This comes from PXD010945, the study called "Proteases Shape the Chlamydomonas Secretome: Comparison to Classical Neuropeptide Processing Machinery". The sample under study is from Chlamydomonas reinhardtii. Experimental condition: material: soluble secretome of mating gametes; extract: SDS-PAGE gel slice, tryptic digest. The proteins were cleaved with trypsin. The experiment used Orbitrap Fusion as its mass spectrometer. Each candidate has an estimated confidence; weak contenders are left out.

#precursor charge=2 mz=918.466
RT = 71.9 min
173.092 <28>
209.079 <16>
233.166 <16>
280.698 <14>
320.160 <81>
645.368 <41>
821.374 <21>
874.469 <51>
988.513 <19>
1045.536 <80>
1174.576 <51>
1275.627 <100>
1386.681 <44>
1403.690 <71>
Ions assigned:
mz,ion
645.368,y6
874.469,y9
988.513,y10
1045.536,y11
1174.576,y12
1275.627,y13
1403.690,y14
173.092,b2
320.160,b3
Assignment: TAFIQTEGNSAASGVQVR
P(correct): 0.99
Modified residues: none | Calculated monoisotopic mass: 1834.9173 Da | Matched intensity: 82% | Measured neutral mass: 1834.917 Da